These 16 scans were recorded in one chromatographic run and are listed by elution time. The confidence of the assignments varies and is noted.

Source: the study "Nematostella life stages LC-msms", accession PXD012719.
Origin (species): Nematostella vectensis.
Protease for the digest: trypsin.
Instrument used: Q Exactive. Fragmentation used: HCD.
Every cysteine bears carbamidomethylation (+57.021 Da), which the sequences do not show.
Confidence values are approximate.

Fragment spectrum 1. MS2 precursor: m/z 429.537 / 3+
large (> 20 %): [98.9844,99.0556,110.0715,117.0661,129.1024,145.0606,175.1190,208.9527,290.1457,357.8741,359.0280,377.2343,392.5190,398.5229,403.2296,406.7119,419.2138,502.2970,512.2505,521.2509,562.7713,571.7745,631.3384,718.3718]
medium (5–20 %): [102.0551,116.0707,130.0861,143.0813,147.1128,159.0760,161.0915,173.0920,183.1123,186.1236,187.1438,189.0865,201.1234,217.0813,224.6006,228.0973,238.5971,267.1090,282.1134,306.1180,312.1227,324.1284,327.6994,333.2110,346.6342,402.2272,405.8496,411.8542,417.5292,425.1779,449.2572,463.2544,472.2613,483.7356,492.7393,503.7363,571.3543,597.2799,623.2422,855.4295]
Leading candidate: GSTGEHSEVIDR, secure
Matched intensity: 56% | Source protein: Arginine kinase 1 (NEMVEDRAFT_v1g79604, A7RER2)
Assigned peaks:
102.06 → imm. E
110.07 → imm. H
117.07 → a2
145.06 → b2
159.08 → TG internal
161.09 → ST-28 internal
175.12 → y1
189.09 → ST internal
217.08 → SE internal
228.10 → b3-18
267.11 → EH internal
290.15 → y2
306.12 → GEH-18 internal
324.13 → GEH internal
403.23 → y3
419.21 → y7-18(2+)
425.18 → TGEH internal
483.74 → y8-18(2+)
492.74 → y8(2+)
502.30 → y4
512.25 → y9-18(2+)
521.25 → y9(2+)
562.77 → y10-18(2+)
571.77 → y10(2+)
631.34 → y5
718.37 → y6
855.43 → y7

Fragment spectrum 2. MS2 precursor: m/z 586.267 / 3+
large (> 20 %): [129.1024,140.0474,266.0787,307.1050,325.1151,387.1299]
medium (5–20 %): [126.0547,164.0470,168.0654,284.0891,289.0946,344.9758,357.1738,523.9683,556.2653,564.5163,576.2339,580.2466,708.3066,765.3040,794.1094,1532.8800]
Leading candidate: KVCRDDQFQCGTSR, uncertain
Assigned peaks:
580.25 → y5
708.31 → y6
765.30 → y12(2+)

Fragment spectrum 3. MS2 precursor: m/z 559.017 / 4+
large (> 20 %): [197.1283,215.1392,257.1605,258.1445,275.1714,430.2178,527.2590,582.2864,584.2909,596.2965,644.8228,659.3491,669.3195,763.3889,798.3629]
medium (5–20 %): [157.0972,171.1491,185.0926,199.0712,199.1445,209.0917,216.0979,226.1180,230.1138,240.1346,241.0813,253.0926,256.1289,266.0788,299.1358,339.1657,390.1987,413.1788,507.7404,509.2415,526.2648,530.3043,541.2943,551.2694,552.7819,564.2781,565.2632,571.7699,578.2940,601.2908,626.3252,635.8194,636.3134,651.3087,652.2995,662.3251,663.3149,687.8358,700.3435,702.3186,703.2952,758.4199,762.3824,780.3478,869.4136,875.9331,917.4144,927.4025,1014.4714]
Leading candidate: ELNKDSEEPSNNIHVHDQK, probable
Matched intensity: 57% | Source protein: Ras-related protein Rab-10 (NEMVEDRAFT_v1g160457, A7RMA6)
Assigned peaks:
157.10 → PS-28 internal
185.09 → PS internal
215.14 → a2
253.09 → HD internal
257.16 → y2-18
258.14 → y2-17
275.17 → y2
299.14 → PSN internal
339.17 → b3-18
390.20 → y3
413.18 → PSNN internal
430.22 → y11(3+)
509.24 → y4-18
526.26 → PSNNI internal
527.26 → y4
552.78 → y9(2+)
582.29 → b5-18
596.30 → y10(2+)
626.33 → y5
635.82 → y11-18(2+)
636.31 → y11-17(2+)
644.82 → y11(2+)
669.32 → b6-18
700.34 → y12-18(2+)
763.39 → y6
798.36 → b7-18
927.40 → b8-18

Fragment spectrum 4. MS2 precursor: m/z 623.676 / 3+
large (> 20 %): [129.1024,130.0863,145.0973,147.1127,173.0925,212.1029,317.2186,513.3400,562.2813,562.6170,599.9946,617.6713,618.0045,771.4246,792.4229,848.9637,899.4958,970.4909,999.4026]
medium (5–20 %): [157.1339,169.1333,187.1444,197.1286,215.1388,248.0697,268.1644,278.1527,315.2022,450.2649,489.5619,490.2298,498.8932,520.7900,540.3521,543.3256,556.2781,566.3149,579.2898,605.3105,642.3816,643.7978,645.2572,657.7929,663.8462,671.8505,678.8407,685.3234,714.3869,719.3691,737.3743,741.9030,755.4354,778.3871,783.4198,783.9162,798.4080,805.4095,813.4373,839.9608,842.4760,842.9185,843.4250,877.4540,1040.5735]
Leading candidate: ATITRPNTDKEEPVGLK, secure
Matched intensity: 68% | Source protein: Calponin-homology (CH) domain-containing protein (NEMVEDRAFT_v1g239614, A7RNL3)
Assigned peaks:
129.10 → y1-18
130.09 → y1-17
145.10 → a2
147.11 → y1
169.13 → PV-28 internal
173.09 → b2
187.14 → TI-28 internal
197.13 → PV internal
212.10 → PN internal
215.14 → TI internal
268.16 → b3-18
317.22 → y3
450.26 → y8(2+)
513.34 → y5
543.33 → b5
566.31 → y15(3+)
599.99 → y16(3+)
605.31 → b11-18(2+)
617.67 → p-18(3+)
618.00 → p-17(3+)
642.38 → y6
663.85 → y12(2+)
678.84 → b12(2+)
741.90 → y13(2+)
771.42 → y7
783.42 → y14-18(2+)
783.92 → y14-17(2+)
792.42 → y14(2+)
805.41 → b15(2+)
839.96 → y15-18(2+)
848.96 → y15(2+)
899.50 → y16(2+)
970.49 → b9

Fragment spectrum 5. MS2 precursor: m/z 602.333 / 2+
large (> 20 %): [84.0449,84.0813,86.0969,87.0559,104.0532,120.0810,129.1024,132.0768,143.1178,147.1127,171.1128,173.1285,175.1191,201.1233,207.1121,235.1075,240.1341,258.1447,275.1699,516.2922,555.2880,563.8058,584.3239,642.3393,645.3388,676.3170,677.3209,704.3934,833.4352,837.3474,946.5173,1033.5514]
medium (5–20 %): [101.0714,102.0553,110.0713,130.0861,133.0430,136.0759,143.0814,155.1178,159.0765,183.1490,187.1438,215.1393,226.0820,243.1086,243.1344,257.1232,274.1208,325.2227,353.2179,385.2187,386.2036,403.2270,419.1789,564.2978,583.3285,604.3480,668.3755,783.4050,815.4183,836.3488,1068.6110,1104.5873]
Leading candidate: VASLETSIQQK, secure
Matched intensity: 48% | Source protein: Transforming acidic coiled-coil-containing protein C-terminal domain-containing protein (NEMVEDRAFT_v1g100030, A7S0Q7)
Assigned peaks:
84.04 → imm. E-18
84.08 → imm. K-17
86.10 → imm. L/I
101.07 → imm. Q
102.06 → imm. E
129.10 → y1-18
130.09 → y1-17
143.12 → a2
147.11 → y1
171.11 → b2
240.13 → b3-18
258.14 → b3
275.17 → y2
353.22 → b4-18
385.22 → y3-18
386.20 → y3-17
403.23 → y3
704.39 → y6
815.42 → y7-18
833.44 → y7
946.52 → y8
1033.55 → y9
1104.59 → y10

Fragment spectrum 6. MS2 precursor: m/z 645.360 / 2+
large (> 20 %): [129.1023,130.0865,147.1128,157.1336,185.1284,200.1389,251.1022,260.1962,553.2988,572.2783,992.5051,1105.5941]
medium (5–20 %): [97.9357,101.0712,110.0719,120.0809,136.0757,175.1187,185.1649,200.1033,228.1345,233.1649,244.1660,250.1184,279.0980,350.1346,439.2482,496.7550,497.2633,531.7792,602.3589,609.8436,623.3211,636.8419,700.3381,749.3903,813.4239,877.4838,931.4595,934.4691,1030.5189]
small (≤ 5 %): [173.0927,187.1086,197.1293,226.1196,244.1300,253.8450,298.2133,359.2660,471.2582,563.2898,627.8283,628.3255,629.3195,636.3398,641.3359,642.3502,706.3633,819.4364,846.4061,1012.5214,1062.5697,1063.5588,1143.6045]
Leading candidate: AILDKCTEVLK, secure
Matched intensity: 60% | Source protein: Uncharacterized protein (NEMVEDRAFT_v1g189485, A7SG65)
Assigned peaks:
129.10 → y1-18
130.09 → y1-17
147.11 → y1
157.13 → a2
185.13 → b2
244.13 → DK internal
260.20 → y2
298.21 → b3
359.27 → y3
439.25 → y7(2+)
496.76 → y8(2+)
553.30 → y9(2+)
609.84 → y10(2+)
636.84 → p-17(2+)
749.39 → y6
877.48 → y7
931.46 → b8
992.51 → y8
1012.52 → b9-18
1030.52 → b9
1105.59 → y9
1143.60 → b10

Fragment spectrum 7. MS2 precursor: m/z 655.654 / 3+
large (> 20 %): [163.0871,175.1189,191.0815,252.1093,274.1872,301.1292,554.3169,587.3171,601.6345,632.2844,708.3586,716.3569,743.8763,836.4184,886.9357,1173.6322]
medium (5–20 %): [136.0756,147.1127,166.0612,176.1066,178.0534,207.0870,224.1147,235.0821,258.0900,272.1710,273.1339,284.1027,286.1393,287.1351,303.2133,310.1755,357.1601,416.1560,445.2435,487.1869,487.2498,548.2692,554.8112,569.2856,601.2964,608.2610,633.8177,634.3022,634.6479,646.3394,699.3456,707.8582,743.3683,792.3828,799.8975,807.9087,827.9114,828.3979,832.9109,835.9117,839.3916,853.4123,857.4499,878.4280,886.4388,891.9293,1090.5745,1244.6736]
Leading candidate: YHDAVIEGLNHPTEDVR, secure
Matched intensity: 30% | Source protein: 26S proteasome non-ATPase regulatory subunit 5 (NEMVEDRAFT_v1g246485, A7SP09)
Assigned peaks:
136.08 → imm. Y
175.12 → y1
273.13 → a2
274.19 → y2
286.14 → DAV internal
301.13 → b2
416.16 → b3
569.29 → y10(2+)
601.30 → y5-18
699.35 → b6
716.36 → y6
832.91 → y15(2+)
853.41 → y7

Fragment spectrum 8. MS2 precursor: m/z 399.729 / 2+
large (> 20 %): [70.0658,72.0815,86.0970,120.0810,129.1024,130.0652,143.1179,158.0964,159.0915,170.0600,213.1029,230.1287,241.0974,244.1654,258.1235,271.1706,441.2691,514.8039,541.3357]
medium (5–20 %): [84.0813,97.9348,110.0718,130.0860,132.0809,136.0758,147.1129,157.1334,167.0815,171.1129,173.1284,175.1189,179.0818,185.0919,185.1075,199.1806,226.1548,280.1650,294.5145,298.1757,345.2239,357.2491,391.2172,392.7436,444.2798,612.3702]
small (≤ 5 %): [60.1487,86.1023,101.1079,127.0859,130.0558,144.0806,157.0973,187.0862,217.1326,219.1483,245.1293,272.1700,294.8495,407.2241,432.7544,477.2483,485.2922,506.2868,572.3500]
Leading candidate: WAPSIPK, secure
Matched intensity: 47% | Source protein: Malate dehydrogenase, cytoplasmic (NEMVEDRAFT_v1g185681, A7S4V3)
Assigned peaks:
70.07 → imm. P
84.08 → imm. K-17
86.10 → imm. L/I
101.11 → imm. K
129.10 → y1-18
130.09 → y1-17
147.11 → y1
157.10 → PS-28 internal
159.09 → imm. W
167.08 → PS-18 internal
185.09 → PS internal
226.15 → y2-18
230.13 → a2
244.17 → y2
258.12 → b2
271.17 → y5(2+)
298.18 → y6-17(2+)
357.25 → y3
391.22 → p-17(2+)
444.28 → y4
541.34 → y5
612.37 → y6

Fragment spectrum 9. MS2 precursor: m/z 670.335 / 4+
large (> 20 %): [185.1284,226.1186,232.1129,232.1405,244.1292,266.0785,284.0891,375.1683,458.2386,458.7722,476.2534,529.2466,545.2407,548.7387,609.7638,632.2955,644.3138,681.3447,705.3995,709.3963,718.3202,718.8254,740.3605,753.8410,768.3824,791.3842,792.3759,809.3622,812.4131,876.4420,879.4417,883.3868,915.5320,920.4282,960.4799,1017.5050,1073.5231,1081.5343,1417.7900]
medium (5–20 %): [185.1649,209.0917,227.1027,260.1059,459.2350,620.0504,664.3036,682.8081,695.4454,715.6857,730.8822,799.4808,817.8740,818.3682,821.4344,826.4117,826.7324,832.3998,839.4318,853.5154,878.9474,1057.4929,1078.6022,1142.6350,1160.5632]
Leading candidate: AISSGTQNYDSHPELYPLTKPMTK, secure
Matched intensity: 34% | Source protein: FAD-binding PCMH-type domain-containing protein (NEMVEDRAFT_v1g50036, A7RU77)
Assigned peaks:
185.13 → b2
458.24 → y4-18
459.24 → y4-17
476.25 → y4
705.40 → y6
709.40 → y12(2+)
821.43 → y14(2+)
878.95 → y15(2+)
879.44 → y15(2+) iso1
915.53 → y8
960.48 → y16(2+)
1017.51 → y17(2+)
1078.60 → y9
1081.53 → y18(2+)
1160.56 → y20(2+)
1417.79 → y12

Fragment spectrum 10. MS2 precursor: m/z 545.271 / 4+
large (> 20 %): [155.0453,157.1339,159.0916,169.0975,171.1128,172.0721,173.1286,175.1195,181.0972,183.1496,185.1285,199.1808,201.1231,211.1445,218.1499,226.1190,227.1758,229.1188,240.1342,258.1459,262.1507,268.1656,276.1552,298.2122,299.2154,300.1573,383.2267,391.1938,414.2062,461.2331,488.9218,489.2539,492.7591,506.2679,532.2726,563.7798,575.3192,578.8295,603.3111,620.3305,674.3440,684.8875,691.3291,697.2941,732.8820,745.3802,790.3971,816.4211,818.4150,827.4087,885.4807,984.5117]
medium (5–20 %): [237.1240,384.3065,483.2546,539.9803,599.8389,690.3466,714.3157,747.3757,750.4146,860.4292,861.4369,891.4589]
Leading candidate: GNADNKNPQIDALHDWIEK, secure
Matched intensity: 26% | Source protein: ADP-ribosylation factor-related protein 1 (NEMVEDRAFT_v1g79420, A7REZ8)
Assigned peaks:
155.05 → b2-17
159.09 → imm. W
172.07 → b2
258.15 → y2-18
276.16 → y2
300.16 → IDA internal
414.21 → y6(2+)
488.92 → y12(3+)
489.25 → y12(3+) iso1
506.27 → y8(2+)
563.78 → y9(2+)
575.32 → y4
690.35 → y5
697.29 → b7-17
714.32 → b7
732.88 → y12(2+)
827.41 → y6

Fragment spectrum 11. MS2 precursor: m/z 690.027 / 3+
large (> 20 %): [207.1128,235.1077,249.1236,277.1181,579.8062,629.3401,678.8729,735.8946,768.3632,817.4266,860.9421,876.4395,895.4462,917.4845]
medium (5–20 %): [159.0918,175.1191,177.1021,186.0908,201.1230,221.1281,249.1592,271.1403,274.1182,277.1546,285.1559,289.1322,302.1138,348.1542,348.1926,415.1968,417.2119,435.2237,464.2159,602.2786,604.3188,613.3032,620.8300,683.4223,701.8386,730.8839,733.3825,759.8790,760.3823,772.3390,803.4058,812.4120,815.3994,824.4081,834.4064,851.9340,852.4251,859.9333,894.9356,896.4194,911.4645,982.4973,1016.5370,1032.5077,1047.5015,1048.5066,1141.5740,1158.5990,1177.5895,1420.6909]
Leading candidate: SFISYNVVPTNTMRPVSR, probable
Matched intensity: 60% | Source protein: Sorting nexin (NEMVEDRAFT_v1g176880, A7REN9)
Assigned peaks:
175.12 → y1
201.12 → IS internal
207.11 → a2
221.13 → y4-17(2+)
235.11 → b2
348.19 → b3
417.21 → b4-18
435.22 → b4
464.22 → SYNV internal
579.81 → y10(2+)
620.83 → y11-17(2+)
629.34 → y11(2+)
678.87 → y12(2+)
735.89 → y13(2+)
817.43 → y14(2+)
851.93 → y15-18(2+)
852.43 → y15-17(2+)
860.94 → y15(2+)
895.45 → b16-17(2+)
917.48 → y16(2+)
982.50 → y17-17(2+)
1141.57 → y10-17
1158.60 → y10

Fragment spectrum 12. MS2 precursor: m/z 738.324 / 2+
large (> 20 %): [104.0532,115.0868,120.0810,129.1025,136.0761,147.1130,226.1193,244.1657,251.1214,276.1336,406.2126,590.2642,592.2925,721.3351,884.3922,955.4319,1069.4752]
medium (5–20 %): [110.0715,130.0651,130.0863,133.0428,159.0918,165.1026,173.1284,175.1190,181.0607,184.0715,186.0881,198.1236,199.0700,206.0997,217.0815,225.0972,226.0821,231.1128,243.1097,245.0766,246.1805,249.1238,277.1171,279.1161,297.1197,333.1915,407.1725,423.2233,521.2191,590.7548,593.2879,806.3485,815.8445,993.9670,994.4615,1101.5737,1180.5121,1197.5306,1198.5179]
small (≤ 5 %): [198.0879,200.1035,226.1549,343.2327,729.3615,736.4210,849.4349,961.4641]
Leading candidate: MFQNAYEWCVK, secure
Matched intensity: 64% | Source protein: Phosphoribosylformylglycinamidine synthase (NEMVEDRAFT_v1g79992, A7RFF5)
Assigned peaks:
104.05 → imm. M
120.08 → imm. F
129.10 → y1-18
130.09 → y1-17
133.04 → imm. C(cam)
136.08 → imm. Y
147.11 → y1
159.09 → imm. W
186.09 → NA internal
243.11 → QN internal
246.18 → y2
251.12 → a2
276.13 → FQ internal
279.12 → b2
406.21 → y3
407.17 → b3
521.22 → b4
590.26 → y9-18(2+)
590.75 → y9-17(2+)
592.29 → y4
721.34 → y5
884.39 → y6
955.43 → y7
1069.48 → y8
1180.51 → y9-17
1197.53 → y9

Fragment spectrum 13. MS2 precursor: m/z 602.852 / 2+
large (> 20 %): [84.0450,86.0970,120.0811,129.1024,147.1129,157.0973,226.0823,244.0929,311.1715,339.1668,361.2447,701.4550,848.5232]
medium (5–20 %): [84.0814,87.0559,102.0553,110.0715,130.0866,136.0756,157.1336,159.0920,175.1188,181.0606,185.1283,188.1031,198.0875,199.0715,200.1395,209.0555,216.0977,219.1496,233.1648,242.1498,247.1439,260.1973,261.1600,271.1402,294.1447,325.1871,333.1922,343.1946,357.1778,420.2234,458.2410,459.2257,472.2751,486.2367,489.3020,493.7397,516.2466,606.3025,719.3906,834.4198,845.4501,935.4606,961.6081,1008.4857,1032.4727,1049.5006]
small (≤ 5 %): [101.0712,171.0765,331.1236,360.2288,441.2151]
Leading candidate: ENIFVIQTLK, secure
Matched intensity: 69% | Source protein: ENTH domain-containing protein (NEMVEDRAFT_v1g118171, A7SH59)
Assigned peaks:
84.05 → imm. E-18
84.08 → imm. K-17
86.10 → imm. L/I
87.06 → imm. N
101.07 → imm. Q
102.06 → a1
120.08 → imm. F
129.10 → y1-18
130.09 → y1-17
147.11 → y1
216.10 → a2
219.15 → FV-28 internal
226.08 → b2-18
233.16 → IF-28 internal
242.15 → IQ internal
244.09 → b2
247.14 → FV internal
260.20 → y2
261.16 → IF internal
339.17 → b3-18
357.18 → b3
360.23 → IFV internal
361.24 → y3
472.28 → y4-17
486.24 → b4-18
489.30 → y4
701.46 → y6
848.52 → y7
961.61 → y8

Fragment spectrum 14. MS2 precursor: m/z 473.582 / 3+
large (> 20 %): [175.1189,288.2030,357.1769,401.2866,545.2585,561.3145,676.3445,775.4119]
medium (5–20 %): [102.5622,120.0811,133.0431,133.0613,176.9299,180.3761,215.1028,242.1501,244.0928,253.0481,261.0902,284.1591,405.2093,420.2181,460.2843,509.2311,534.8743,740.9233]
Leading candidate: STLQDVVDCIIR, secure
Matched intensity: 78% | Source protein: Phosphoglucomutase-2 (NEMVEDRAFT_v1g163252, A7RVP4)
Assigned peaks:
133.04 → imm. C(cam)
175.12 → y1
215.10 → DV internal
242.15 → LQ internal
244.09 → QD internal
284.16 → b3-18
288.20 → y2
357.18 → LQD internal
401.29 → y3
545.26 → b5
561.31 → y4
676.34 → y5
775.41 → y6

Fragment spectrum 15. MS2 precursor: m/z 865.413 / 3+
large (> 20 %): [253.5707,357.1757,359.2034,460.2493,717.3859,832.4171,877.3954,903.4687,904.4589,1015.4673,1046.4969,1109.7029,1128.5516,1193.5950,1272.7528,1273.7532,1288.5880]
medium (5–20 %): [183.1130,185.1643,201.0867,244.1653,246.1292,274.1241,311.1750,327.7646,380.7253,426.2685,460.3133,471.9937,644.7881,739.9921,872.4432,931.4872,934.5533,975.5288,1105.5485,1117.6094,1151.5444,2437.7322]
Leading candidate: (+42.01)-AASMNDRNILCLFDVDGTVTPSR, probable
Matched intensity: 39% | Source protein: Phosphomannomutase (NEMVEDRAFT_v1g159761, A7RKH5)
Assigned peaks:
359.20 → y3
460.25 → y4
644.79 → b11(2+)
717.39 → y7
832.42 → y8
931.49 → y9
1015.47 → b9
1046.50 → y10
1128.55 → b10
1193.60 → y11
1288.59 → b11

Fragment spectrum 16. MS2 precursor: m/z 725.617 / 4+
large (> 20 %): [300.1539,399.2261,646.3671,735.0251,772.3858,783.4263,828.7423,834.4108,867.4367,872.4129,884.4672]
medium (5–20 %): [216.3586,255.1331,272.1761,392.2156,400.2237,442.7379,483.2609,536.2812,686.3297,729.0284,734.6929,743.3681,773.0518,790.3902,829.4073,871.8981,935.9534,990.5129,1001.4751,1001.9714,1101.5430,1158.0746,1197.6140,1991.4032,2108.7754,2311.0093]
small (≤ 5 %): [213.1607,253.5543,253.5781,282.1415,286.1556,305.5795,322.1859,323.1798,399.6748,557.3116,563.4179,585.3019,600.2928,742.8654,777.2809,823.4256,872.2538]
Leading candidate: DALVWLSLMKEELGDEWTHPNLFR, secure
Matched intensity: 69% | Source protein: Deoxyribose-phosphate aldolase (NEMVEDRAFT_v1g235129, A7S9A2)
Assigned peaks:
213.16 → LV internal
282.14 → b3-18
286.16 → VW internal
300.15 → b3
322.19 → y2
392.22 → y6(2+)
399.23 → b4
442.74 → y7(2+)
585.30 → b5
600.29 → y9(2+)
646.37 → y5
686.33 → y11(2+)
734.69 → y18(3+)
742.87 → y12(2+)
743.37 → y12(2+) iso1
772.39 → y19(3+)
783.43 → y6
834.41 → y20(3+)
867.44 → y21(3+)
871.90 → y14(2+)
884.47 → y7
935.95 → y15(2+)
1001.48 → y16(2+)
1001.97 → y16(2+) iso1
1101.54 → y18(2+)
1158.07 → y19(2+)